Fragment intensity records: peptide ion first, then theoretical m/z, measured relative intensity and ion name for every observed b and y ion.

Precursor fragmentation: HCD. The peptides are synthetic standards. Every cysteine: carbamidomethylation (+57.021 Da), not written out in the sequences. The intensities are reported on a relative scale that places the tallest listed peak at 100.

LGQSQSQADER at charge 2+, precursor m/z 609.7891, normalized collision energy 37
> m/z 304.1616 intensidad 100 y2
> m/z 920.4068 intensidad 87 y8
> m/z 705.3162 intensidad 70 y6
> m/z 833.3748 intensidad 27 y7
> m/z 1105.4868 intensidad 24 y10
> m/z 175.1190 intensidad 22 y1
> m/z 490.2256 intensidad 19 y4
> m/z 618.2842 intensidad 18 y5
> m/z 299.1714 intensidad 16 b3
> m/z 171.1128 intensidad 14 b2
> m/z 419.1885 intensidad 12 y3
> m/z 1048.4653 intensidad 5 y9
> m/z 386.2034 intensidad 5 b4

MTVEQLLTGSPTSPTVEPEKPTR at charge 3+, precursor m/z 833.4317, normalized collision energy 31
> m/z 719.8804 intensidad 100 y13++
> m/z 727.4097 intensidad 82 y6
> m/z 1153.6212 intensidad 78 y10
> m/z 842.4310 intensidad 73 y16++
> m/z 791.9072 intensidad 53 y15++
> m/z 898.9731 intensidad 50 y17++
> m/z 577.3142 intensidad 45 y10++
> m/z 373.2194 intensidad 38 y3
> m/z 856.4523 intensidad 37 y7
> m/z 955.5151 intensidad 34 y18++
> m/z 955.5208 intensidad 34 y8
> m/z 233.0954 intensidad 28 b2
> m/z 620.8303 intensidad 27 y11++
> m/z 763.3965 intensidad 27 y14++
> m/z 1438.7537 intensidad 24 y13
> m/z 702.3491 intensidad 23 b6
> m/z 461.2065 intensidad 23 b4
> m/z 501.3144 intensidad 21 y4
> m/z 589.2650 intensidad 18 b5
> m/z 1240.6532 intensidad 17 y11
> m/z 332.1638 intensidad 12 b3
> m/z 1084.0657 intensidad 11 y20++
> m/z 1019.5444 intensidad 10 y19++
> m/z 815.4332 intensidad 9 b7
> m/z 175.1190 intensidad 9 y1
> m/z 1341.7009 intensidad 9 y12
> m/z 1056.5684 intensidad 9 y9
> m/z 364.2085 intensidad 9 y6++
> m/z 1582.8071 intensidad 7 y15
> m/z 671.3541 intensidad 6 y12++
> m/z 916.4808 intensidad 4 b8
> m/z 1133.5999 intensidad 4 y21++
> m/z 630.3569 intensidad 3 y5
> m/z 1683.8549 intensidad 3 y16
> m/z 1525.7856 intensidad 2 y14
> m/z 428.7298 intensidad 2 y7++
> m/z 276.1666 intensidad 2 y2
> m/z 973.5023 intensidad 1 b9
> m/z 528.7878 intensidad 1 y9++

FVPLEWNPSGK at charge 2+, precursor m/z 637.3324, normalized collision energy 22
> m/z 514.2640 intensidad 100 y9++
> m/z 1027.5208 intensidad 10 y9
> m/z 247.1441 intensidad 6 b2
> m/z 817.3839 intensidad 2 y7
> m/z 688.3413 intensidad 2 y6
> m/z 388.2191 intensidad 1 y4
> m/z 930.4680 intensidad 1 y8
> m/z 502.2620 intensidad 1 y5
> m/z 563.7982 intensidad 1 y10++
> m/z 586.3235 intensidad 1 b5
> m/z 344.1969 intensidad 1 b3
> m/z 457.2809 intensidad 1 b4
> m/z 204.1343 intensidad 1 y2
> m/z 772.4028 intensidad 1 b6
> m/z 886.4457 intensidad 1 b7
> m/z 147.1128 intensidad 1 y1
> m/z 465.7376 intensidad 1 y8++
> m/z 409.1956 intensidad 1 y7++
> m/z 291.1663 intensidad 1 y3
> m/z 1126.5891 intensidad 1 y10
> m/z 1127.5520 intensidad 1 b10
> m/z 1070.5305 intensidad 1 b9